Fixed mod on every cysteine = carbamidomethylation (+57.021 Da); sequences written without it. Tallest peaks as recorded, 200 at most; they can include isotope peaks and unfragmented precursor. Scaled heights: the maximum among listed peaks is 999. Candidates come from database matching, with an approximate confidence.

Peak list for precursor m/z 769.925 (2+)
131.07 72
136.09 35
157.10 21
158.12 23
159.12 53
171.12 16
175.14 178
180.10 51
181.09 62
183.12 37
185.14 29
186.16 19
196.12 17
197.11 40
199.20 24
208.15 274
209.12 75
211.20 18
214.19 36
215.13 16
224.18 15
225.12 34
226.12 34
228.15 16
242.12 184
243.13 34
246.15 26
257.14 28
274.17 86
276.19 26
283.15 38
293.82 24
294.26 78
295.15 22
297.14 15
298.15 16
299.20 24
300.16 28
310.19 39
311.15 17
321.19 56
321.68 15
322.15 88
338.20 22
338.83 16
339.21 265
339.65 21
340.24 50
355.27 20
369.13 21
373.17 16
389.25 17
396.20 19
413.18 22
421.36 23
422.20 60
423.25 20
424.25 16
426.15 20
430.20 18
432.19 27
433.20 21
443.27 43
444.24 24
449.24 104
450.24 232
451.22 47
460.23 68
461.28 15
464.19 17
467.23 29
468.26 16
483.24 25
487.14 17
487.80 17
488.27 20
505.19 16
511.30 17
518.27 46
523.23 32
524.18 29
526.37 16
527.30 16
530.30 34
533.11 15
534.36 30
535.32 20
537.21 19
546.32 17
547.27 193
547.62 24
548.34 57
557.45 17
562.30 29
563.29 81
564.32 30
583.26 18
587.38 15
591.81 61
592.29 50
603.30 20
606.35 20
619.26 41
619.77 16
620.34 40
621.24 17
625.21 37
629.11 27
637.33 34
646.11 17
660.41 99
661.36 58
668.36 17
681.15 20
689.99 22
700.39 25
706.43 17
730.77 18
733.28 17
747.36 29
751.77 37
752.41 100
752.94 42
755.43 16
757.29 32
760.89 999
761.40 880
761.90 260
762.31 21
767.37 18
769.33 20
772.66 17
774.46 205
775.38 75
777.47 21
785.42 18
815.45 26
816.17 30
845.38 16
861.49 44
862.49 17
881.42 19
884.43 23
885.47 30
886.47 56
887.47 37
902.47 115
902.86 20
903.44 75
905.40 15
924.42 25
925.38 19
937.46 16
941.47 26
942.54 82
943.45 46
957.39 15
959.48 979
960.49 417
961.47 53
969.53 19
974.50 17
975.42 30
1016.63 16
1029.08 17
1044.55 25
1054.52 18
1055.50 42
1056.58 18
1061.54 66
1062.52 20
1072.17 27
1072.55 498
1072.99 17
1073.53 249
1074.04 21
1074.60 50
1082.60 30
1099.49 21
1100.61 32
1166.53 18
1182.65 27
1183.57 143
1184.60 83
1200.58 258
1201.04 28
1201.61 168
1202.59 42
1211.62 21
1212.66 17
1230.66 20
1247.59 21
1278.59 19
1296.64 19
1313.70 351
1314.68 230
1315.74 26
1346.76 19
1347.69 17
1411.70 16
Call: QPIQLGQNLSWVR
Estimated confidence: very high, 99%
Elemental formula: C69H111N21O19
Explained intensity: 55%
Neutral mass: 1537.835 Da
Residues the ladder does not order: Q1-P2
Assigned peaks:
mz,ion
760.89,p-H2O++
959.48,y8+
1072.55,y9+
960.49,y8+ isotope
1313.70,y11+
208.15,b2-H2O+
339.21,b3+
1200.58,y10+
450.24,b4-NH3+
1314.68,y11+ isotope
774.46,y6+
547.27,y4+
175.14,y1+
1183.57,y10-NH3+
902.47,y7+
449.24,b4-H2O+
660.41,y5+
322.15,b3-NH3+
274.17,y2+
1184.60,y10-NH3+ isotope
942.54,y8-NH3+
563.29,b5-NH3+
775.38,y6+ isotope
460.23,y3+
1061.54,b10-H2O+
321.19,b3-H2O+
159.12,immonium W
451.22,b4-NH3+ isotope
943.45,y8-NH3+ isotope
861.49,b8-H2O+
619.26,b6-H2O+
226.12,b2+
530.30,y4-NH3+
637.33,b6+
885.47,y7-NH3+
564.32,b5-NH3+ isotope
562.30,b5-H2O+
747.36,b7-H2O+
467.23,b4+
257.14,y2-NH3+
1182.65,y10-H2O+
941.47,y8-H2O+
158.12,y1-NH3+
884.43,y7-H2O+
1247.59,b11-H2O+
157.10,y1-H2O+
461.28,y3+ isotope

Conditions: Source organism: Trichodesmium erythraeum IMS101. Sample conditions: strain: IMS101. Protease: trypsin. The spectra were recorded on Orbitrap Fusion. Fragment masses are of low resolution, good to about 0.5 m/z.